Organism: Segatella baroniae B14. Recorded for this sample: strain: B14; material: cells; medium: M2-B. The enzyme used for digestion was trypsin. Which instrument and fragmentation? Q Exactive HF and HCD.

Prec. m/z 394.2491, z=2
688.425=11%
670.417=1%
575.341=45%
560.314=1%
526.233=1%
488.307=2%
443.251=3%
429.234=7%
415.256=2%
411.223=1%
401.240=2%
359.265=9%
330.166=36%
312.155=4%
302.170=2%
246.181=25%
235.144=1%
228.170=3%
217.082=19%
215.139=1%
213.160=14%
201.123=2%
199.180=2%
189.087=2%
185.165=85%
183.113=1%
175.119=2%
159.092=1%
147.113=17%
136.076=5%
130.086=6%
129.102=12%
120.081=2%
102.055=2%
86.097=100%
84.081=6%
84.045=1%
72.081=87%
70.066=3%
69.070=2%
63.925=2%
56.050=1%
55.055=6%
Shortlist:
  VISEIVK (99%)
PTMs: none | Formula: C36H66N8O11 | Theoretical neutral mass: 786.4851 Da | Bonds covered: 6 of 6 | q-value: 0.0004 | Protein: YqeY family protein (PBR_2748, D8DZ35) | Organism: Segatella baroniae
Fragment assignments: 147.113 y(1) +K, 246.181 y(2) +V, 359.265 y(3) +I, 488.307 y(4) +E, 575.341 y(5) +S, 688.425 y(6) +I, 213.160 b(2) +VI, 429.234 b(4) +SE, 129.102 y(1)-H2O, 130.086 y(1)-NH3, 228.170 y(2)-H2O, 670.417 y(6)-H2O, 411.223 b(4)-H2O, 185.165 a(2), 401.240 a(4), 183.113 internal-IS-H2O, 189.087 internal-SE-CO, 201.123 internal-IS, 217.082 internal-SE, 312.155 internal-ISE-H2O, 330.166 internal-ISE, 443.251 internal-ISEI, 72.081 V immonium, 84.045 E-H2O immonium, 84.081 K-NH3 immonium, 86.097 L/I immonium, 102.055 E immonium